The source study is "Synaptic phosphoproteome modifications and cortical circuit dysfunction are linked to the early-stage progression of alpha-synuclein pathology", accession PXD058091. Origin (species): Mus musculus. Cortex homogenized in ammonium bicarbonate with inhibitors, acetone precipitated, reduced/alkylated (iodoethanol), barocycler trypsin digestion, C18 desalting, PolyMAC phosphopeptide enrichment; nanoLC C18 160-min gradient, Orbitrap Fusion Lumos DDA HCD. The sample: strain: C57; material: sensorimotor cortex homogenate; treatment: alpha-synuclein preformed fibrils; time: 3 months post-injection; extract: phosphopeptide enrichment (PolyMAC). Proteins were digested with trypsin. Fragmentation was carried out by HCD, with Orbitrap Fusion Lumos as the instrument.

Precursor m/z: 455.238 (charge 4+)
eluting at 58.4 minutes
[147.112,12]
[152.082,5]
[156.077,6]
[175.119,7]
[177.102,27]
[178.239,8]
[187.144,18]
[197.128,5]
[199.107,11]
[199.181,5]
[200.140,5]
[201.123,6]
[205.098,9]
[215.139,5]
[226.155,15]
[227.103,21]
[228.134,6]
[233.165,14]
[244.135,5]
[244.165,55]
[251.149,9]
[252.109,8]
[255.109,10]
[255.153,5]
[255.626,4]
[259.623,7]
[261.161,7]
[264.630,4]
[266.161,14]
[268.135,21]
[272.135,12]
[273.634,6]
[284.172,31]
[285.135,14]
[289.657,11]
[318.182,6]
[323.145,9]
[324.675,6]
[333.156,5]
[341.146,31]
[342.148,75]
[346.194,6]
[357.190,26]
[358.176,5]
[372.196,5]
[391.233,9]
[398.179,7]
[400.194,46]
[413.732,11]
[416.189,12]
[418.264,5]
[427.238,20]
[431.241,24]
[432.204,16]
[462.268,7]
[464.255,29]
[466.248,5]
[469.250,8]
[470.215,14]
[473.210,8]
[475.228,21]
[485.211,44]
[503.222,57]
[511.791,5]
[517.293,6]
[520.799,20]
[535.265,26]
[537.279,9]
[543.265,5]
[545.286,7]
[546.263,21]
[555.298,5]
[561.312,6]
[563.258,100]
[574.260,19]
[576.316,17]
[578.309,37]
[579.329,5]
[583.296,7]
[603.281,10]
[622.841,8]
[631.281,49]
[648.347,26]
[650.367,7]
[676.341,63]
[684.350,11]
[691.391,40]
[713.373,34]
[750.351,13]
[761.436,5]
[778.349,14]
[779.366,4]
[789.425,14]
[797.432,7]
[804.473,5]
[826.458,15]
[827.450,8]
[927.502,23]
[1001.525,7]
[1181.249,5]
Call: DRGSSAGFLTLHNAFPK (prob. 99%)
Mods: none
Chemical formula: C81H124N24O24
Monoisotopic mass: 1816.9220 Da
Protein match: Voltage-dependent calcium channel gamma-8 subunit (Cacng8, Q8VHW2)
Position in protein: 354-370
Protein's organism: Mus musculus
Neutral mass: 1816.923 Da
Residues the ladder does not order: D1-R2, G3-S4
Peaks accounted for: {"b_5": 503.22, "y_2": 244.17, "b_7": 631.28, "b_5-H2O": 485.21, "y_6": 713.37, "y_8++": 464.26, "y_6++": 357.19, "y_8": 927.50, "a_5": 475.23, "a_6": 546.26, "y_9++": 520.80, "b_6": 574.26, "y_5": 576.32, "y_7": 826.46, "y_2-H2O": 226.16, "b_8": 778.35, "HNAF internal": 470.22, "a_8": 750.35, "b_2": 272.14, "b_4": 416.19, "y_1": 147.11, "y_7++": 413.73, "a_7": 603.28, "b_2-NH3": 255.11, "y_3": 391.23, "HNA internal": 323.15, "b_5++": 252.11, "y_11++": 622.84, "y_4": 462.27, "b_4-H2O": 398.18, "b_3-H2O++": 156.08, "GFL internal": 318.18, "y_9-H2O++": 511.79, "NAF internal": 333.16, "b_15-NH3++": 779.37}